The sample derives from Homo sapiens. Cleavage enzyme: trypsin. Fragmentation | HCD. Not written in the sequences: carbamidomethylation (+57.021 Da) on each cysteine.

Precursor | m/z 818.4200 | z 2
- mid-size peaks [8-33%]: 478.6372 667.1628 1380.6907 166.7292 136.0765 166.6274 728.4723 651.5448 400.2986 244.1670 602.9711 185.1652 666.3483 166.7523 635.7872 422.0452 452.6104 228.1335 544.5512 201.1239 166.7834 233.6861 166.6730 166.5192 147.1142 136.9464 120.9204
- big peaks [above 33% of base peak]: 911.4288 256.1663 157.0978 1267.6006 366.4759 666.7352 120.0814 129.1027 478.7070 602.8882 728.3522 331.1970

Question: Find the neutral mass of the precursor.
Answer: (m/z − 1.00728) × 2 = 1634.825 Da.

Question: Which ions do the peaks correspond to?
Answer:
147.11	y1
244.17	y2
331.20	y3
911.43	y8
1267.60	y11
1380.69	y12
157.10	b1
256.17	b2
129.10	a1
120.08	immonium F

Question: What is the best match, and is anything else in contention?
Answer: [Carbamyl]-LVIDQIDNGFFSPK
Certainty: 90%

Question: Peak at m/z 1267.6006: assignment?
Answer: The ion observed at m/z 1267.6006 is y11. It represents the last 11 residues (DQIDNGFFSPK), charge 1+.

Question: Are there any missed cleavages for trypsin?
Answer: Zero.

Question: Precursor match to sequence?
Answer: That is an error of -3.0 ppm, since the calculated m/z is 818.4225.